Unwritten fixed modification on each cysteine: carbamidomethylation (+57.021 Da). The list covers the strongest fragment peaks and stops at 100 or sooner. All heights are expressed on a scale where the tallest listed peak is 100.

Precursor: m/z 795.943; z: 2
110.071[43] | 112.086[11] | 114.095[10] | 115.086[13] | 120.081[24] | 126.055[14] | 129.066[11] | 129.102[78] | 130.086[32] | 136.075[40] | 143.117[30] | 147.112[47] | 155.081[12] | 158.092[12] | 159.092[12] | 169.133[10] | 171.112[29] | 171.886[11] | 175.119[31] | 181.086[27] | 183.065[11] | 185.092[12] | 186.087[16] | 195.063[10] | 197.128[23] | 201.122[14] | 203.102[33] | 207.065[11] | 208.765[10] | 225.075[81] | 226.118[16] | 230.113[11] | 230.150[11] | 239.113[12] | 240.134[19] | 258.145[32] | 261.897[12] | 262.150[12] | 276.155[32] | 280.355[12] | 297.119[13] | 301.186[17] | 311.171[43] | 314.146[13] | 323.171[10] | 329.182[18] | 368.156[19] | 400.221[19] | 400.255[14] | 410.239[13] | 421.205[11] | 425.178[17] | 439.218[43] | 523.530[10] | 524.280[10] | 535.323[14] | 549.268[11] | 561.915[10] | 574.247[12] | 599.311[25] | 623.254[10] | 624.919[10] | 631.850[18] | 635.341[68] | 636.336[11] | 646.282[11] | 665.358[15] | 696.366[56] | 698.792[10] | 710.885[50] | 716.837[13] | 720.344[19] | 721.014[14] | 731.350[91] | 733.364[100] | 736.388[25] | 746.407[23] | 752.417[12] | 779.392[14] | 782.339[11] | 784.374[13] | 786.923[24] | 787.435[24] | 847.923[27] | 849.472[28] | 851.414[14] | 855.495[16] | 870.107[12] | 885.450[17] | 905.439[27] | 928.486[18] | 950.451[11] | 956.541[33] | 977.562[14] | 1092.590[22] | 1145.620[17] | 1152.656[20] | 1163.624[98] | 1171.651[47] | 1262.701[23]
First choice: VAGTVADKLTPVYEK - 99%
Mods: none
Elemental formula: C72H119N17O23
Explained intensity: 42%
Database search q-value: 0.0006
Precursor neutral mass: 1589.871 Da
Fragment annotation: y10 1163.624, y1-H2O 129.102, y5 635.341, y13 2+ 710.885, y1 147.112, y3 439.218, b4-H2O 311.171, immonium Y 136.075, b10 956.541, y2 276.155, y1-NH3 130.086, y2-H2O 258.145, a2 143.117, b2 171.112, y7 849.472, y6 736.388, precursor-NH3 2+ 787.435, precursor-H2O 2+ 786.923, y14 2+ 746.407, y11 1262.701, y9 1092.590, b12 1152.656, y11 2+ 631.850, b4 329.182, y10-H2O 1145.620, a4 301.186, b9 855.495, y8 977.562, b5-H2O 410.239, int(AGT) 230.113, y3-H2O 421.205

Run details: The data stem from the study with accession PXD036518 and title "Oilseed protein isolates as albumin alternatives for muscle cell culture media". The sample: organism: Brassica napus; material: rapeseed protein isolate; extract: alkaline extraction, acid precipitation, soluble at pH 7.2, ultrafiltration 3 kDa. The proteins were cleaved with trypsin. MS2 spectra: HCD, acquired on Orbitrap Exploris 480.